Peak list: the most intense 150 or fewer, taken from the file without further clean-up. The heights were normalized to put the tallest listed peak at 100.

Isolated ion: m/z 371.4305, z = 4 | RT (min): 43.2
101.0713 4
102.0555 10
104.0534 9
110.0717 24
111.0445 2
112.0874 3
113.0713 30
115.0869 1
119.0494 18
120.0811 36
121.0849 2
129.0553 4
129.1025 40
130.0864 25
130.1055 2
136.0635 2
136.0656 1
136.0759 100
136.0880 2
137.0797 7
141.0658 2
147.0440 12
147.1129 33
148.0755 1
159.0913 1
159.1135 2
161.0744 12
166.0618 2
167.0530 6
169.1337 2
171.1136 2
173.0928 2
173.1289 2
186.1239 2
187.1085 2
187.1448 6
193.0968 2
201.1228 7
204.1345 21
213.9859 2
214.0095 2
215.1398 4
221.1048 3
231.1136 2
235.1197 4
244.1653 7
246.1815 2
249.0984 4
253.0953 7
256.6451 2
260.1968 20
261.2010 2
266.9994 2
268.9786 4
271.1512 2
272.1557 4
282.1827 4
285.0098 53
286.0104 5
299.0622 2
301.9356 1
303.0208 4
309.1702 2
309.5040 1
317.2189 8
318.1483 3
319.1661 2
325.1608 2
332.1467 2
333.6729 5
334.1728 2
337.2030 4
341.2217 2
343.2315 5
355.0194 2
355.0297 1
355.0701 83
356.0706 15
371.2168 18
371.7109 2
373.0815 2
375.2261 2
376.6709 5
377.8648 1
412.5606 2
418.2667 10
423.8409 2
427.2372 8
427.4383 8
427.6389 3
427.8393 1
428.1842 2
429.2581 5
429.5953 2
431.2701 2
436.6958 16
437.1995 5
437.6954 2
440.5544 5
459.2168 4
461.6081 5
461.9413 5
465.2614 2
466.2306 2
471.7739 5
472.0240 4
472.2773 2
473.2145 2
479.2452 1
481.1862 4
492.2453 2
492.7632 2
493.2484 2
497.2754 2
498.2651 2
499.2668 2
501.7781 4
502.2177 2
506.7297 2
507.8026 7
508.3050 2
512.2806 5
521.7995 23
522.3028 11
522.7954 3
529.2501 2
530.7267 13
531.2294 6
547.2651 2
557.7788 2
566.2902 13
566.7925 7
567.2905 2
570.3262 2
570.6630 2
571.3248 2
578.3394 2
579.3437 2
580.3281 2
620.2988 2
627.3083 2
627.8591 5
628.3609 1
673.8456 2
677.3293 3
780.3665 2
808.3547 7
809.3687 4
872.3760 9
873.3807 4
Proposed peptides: {"YGMFRQGMHDLK": 0.99}
Chemical formula: C65H99N19O17S2; Calculated mass: 1481.6908 Da; Precursor error: +1.4 ppm; Matched intensity: 34%; Bonds covered: 7 of 11; From protein: Phosphatidylinositol 3-kinase catalytic subunit type 3 (Pik3c3, Q6PF93); Residues: 133-144; Species: Mus musculus; Residues whose order the peaks leave open: G2-M3, R5-M8
Ions assigned:
ion	m/z
immonium Q	101.0713
immonium M	104.0534
immonium H	110.0717
immonium R-NH3	112.0874
immonium F	120.0811
immonium F M+1	121.0849
y1-H2O	129.1025
y1-NH3	130.0864
y1-H2O M+1	130.1055
immonium Y	136.0759
immonium Y M+1	137.0797
y1	147.1129
a2	193.0968
y4++	256.6451
y2	260.1968
y2 M+1	261.2010
y3	375.2261
y9+++	377.8648
y11+++	440.5544
b4-H2O	481.1862
y8++	492.7632
y4	512.2806
y9-NH3++	557.7788
y9++	566.2902
y9++ M+1	566.7925
y9++ M+2	567.2905

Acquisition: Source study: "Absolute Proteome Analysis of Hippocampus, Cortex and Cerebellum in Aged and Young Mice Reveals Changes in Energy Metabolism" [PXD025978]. Species: Mus musculus. Experimental condition: strain: C57BL/10J; extract: SDS lysate, MED FASP LysC and trypsin digest. The digestion used trypsin. Data were collected with HCD fragmentation on Q Exactive HF.